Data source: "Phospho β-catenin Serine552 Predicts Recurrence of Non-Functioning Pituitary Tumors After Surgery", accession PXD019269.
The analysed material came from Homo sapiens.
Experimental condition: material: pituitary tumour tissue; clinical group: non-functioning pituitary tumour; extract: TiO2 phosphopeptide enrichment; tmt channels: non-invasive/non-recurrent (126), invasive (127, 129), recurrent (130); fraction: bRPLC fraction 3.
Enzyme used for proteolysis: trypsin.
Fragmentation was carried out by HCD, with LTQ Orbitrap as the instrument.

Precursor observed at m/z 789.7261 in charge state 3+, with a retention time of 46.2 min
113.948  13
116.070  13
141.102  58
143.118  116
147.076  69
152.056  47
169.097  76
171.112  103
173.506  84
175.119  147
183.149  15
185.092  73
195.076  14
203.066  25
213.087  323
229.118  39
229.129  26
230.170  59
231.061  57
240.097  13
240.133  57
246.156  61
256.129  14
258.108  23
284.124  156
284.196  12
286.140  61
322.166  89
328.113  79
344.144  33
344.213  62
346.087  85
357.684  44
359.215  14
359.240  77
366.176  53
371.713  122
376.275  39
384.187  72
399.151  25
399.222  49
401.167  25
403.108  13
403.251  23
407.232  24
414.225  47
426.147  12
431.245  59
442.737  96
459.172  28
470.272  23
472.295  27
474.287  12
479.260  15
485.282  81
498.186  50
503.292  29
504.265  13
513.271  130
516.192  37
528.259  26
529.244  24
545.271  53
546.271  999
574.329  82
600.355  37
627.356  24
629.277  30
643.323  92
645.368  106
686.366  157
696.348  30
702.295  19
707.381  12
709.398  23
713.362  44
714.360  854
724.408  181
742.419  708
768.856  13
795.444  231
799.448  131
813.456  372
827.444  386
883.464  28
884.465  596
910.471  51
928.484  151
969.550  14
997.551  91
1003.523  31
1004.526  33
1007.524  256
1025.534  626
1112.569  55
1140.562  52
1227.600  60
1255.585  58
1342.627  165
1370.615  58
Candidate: none found
Precursor neutral mass: 2366.156 Da